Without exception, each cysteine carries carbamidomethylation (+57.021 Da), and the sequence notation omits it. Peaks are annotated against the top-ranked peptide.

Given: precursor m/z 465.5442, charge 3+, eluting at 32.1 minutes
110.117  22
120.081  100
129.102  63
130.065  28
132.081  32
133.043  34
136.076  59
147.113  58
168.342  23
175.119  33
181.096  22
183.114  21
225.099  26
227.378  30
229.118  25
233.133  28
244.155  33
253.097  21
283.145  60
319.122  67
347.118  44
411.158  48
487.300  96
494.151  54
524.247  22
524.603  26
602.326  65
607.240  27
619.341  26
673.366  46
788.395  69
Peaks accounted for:
ion	m/z
y1 +K	147.113
y4 +SRP	487.300
y4++	244.155
y5 +D	602.326
y6 +A	673.366
y7 +D	788.395
b2 +CW	347.118
b3 +M[Oxidation]	494.151
b4 +I	607.240
y1-H2O	129.102
a1	133.043
a2	319.122
internal-ID	229.118
Candidate: CWM[Oxidation]IDADSRPK
Estimated confidence: firm, 99%
Alternatives: n/a
Theoretical neutral mass: 1393.6119 Da
Share of listed intensity explained: 52%
Backbone bonds with an ion: 7 of 10
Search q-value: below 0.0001
Observed mass: 1393.611 Da

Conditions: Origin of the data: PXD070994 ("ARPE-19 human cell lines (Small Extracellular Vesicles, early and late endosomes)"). organism=Homo sapiens. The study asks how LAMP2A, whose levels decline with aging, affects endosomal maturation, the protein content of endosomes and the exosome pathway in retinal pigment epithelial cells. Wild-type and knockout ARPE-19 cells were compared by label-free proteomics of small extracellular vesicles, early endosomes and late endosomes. Recorded for this sample: strain: ARPE-19; material: late endosomes; genotype: wild type. Enzyme used for proteolysis: trypsin. Acquired on Q Exactive HF.